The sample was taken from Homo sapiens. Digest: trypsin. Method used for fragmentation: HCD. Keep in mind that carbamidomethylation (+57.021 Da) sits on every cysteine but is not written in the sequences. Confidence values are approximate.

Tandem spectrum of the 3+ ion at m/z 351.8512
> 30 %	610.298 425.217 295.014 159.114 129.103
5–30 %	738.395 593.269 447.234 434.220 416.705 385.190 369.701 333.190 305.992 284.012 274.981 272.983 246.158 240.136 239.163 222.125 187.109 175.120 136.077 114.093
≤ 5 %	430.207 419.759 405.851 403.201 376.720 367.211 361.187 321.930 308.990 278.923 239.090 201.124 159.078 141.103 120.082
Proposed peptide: SVEKYNSAR (0.99)
Modifications: none
Molecular formula: C44H72N14O16
Theoretical neutral mass: 1052.5251 Da
Error: +6.3 ppm
Matched intensity: 57%
Order not shown by the fragments: S1-V2
Peaks accounted for:
175.120 y1+
246.158 y2+
333.190 y3+
447.234 y4+
610.298 y5+
738.395 y6+
369.701 y6++
434.220 y7++
187.109 b2+
430.207 y4-NH3+
593.269 y5-NH3+
361.187 y6-NH3++
425.217 y7-H2O++
159.114 a2+
159.078 int. SA
136.077 Imm-Y